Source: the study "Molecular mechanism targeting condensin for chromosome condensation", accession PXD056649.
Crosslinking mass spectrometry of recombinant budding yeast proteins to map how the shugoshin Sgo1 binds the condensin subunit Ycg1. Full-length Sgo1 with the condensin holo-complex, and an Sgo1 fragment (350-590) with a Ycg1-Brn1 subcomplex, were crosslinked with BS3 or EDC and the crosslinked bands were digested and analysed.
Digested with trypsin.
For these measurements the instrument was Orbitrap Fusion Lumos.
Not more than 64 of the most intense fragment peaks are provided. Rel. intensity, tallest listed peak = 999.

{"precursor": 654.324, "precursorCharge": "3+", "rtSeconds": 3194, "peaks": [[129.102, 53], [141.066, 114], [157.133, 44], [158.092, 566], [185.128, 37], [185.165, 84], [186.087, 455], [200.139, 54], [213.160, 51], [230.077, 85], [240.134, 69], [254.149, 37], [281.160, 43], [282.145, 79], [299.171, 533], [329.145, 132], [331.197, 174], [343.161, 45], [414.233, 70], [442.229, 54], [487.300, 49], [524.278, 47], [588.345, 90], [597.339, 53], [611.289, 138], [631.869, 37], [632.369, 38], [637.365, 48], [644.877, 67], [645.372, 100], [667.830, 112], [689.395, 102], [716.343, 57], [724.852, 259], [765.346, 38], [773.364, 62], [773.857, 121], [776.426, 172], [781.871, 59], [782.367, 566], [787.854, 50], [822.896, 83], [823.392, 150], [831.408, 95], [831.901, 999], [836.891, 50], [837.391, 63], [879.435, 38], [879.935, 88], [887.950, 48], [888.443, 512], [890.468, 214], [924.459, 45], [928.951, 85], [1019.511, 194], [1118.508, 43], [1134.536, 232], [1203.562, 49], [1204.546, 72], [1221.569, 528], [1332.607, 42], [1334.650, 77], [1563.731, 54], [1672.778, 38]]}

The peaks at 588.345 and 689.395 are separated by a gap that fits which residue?
The step is 101.050; threonine (T) has residue mass 101.048 and matches it.

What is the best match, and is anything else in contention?
NAIVN[+0.9840]NLSDENSTTRPSK
How sure: high, 98%

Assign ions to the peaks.
331.197 y3 +PSK; 487.300 y4 +R; 588.345 y5 +T; 689.395 y6 +T; 776.426 y7 +S; 890.468 y8 +N; 1019.511 y9 +E; 1134.536 y10 +D; 1221.569 y11 +S; 611.289 y11++; 1334.650 y12 +L; 667.830 y12++; 724.852 y13++ +N; 1563.731 y14 +N[+0.9840]; 782.367 y14++; 831.901 y15++ +V; 888.443 y16++ +I; 186.087 b2 +NA; 299.171 b3 +I; 129.102 y1-H2O; 1203.562 y11-H2O; 1204.546 y11-NH3; 716.343 y13-NH3++; 773.364 y14-H2O++; 773.857 y14-NH3++; 822.896 y15-H2O++; 823.392 y15-NH3++; 879.435 y16-H2O++; 879.935 y16-NH3++; 281.160 b3-H2O; 282.145 b3-NH3; 158.092 a2; 157.133 internal-AI-CO; 185.128 internal-AI; 185.165 internal-IV-CO; 213.160 internal-IV; 230.077 internal-N[+0.9840]N; 329.145 internal-VN[+0.9840]N; 343.161 internal-N[+0.9840]NL; 442.229 internal-IVN[+0.9840]N